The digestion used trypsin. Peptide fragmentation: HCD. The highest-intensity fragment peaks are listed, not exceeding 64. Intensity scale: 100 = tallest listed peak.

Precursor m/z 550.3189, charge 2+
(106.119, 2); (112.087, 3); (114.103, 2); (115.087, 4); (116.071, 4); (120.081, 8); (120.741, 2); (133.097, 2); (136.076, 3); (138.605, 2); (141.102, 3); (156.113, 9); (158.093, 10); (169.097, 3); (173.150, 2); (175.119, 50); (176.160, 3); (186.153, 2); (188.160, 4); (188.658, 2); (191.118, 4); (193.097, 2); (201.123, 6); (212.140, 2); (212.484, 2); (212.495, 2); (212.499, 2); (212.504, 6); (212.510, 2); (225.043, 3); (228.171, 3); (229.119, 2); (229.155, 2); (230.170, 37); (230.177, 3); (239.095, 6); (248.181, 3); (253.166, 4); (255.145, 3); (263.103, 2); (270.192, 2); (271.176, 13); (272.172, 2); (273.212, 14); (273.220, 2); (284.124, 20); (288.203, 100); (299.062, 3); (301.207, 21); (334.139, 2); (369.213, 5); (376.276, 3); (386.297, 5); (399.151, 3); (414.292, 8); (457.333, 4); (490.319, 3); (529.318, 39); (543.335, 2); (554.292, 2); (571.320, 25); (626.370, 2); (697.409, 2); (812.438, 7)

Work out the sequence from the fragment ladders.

Converting the precursor at m/z 550.3189 (2+) to neutral mass gives 1098.623 Da.

y series read C-terminus first; origin at water plus a proton (19.018):
y1 175.119: +156.101 = R
y2 288.203: +113.084 = L/I
y? 571.320: +283.117 = possibly P + W (order not shown)
Remaining mass between the last y ion and MH+: 528.31 = possibly L/I + W, after taking off the terminal +229.16 (order not shown)

Starting from a proton (1.007), the b series reads from the N-terminus:
b1 301.207: +300.200 = A with the terminal +229.16
b2 414.292: +113.085 = L/I
b3 529.318: +115.026 = D
b4 626.370: +97.052 = P
b5 697.409: +71.039 = A
b6 812.438: +115.029 = D
Last b ion to whole peptide (MH+, less water): 269.18 = possibly L/I + R (order not shown)

Match: (tmt)-ALDPADIR, calculated mass 1098.624 Da. The mass differences alone cannot distinguish L from I.

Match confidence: 0.99
What each peak is:
175.12	y1
288.20	y2
571.32	y5
301.21	b1
414.29	b2
529.32	b3
626.37	b4
697.41	b5
812.44	b6
158.09	y1-NH3
270.19	y2-H2O
271.18	y2-NH3
554.29	y5-NH3
273.21	a1
386.30	a2
141.10	internal PA-CO
169.10	internal PA
201.12	internal LD-CO
229.12	internal LD
284.12	internal DPA
399.15	internal DPAD
112.09	imm. R-NH3
230.17	cleaved tag